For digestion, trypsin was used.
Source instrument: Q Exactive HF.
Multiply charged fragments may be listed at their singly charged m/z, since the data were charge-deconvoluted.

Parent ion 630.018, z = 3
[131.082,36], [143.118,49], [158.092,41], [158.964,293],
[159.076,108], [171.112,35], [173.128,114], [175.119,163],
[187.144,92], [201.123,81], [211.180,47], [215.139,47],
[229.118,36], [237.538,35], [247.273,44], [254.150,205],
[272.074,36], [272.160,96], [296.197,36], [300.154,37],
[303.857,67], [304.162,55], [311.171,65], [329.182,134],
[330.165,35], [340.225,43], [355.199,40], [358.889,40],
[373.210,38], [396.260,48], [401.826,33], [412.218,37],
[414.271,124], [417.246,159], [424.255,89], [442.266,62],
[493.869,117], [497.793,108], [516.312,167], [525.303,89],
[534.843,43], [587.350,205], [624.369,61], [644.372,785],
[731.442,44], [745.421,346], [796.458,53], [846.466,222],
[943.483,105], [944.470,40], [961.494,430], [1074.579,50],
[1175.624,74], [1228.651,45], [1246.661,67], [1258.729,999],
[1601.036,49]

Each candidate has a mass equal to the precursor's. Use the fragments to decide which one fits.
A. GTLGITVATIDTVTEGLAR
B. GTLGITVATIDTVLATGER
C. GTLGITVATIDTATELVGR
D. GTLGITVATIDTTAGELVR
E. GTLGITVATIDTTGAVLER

The answer is GTLGITVATIDTTGAVLER, option E. Matches among the b and y ions: 12 for A, 13 for B, 12 for C, 14 for D and 17 for E.

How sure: 99%
Peaks accounted for:
y6	644.37
y9	961.49
y7	745.42
y8	846.47
y5	587.35
b3-H2O	254.15
y4	516.31
y1	175.12
y3	417.25
b4	329.18
a5	414.27
int TV-CO	173.13
b2	159.08
y9-H2O	943.48
b3	272.16
int TL-CO	187.14
b6-H2O	525.30
b5-H2O	424.26
int TV	201.12
y11	1175.62
y12	1246.66
b4-H2O	311.17
b5	442.27
b7-H2O	624.37
y2	304.16
b9-H2O	796.46
y10	1074.58
int LG-CO	143.12
int TL	215.14
y12-H2O	1228.65
y1-NH3	158.09
y9-NH3	944.47
y7^2	373.21
a2	131.08
int ID	229.12
int TID	330.17
int LG	171.11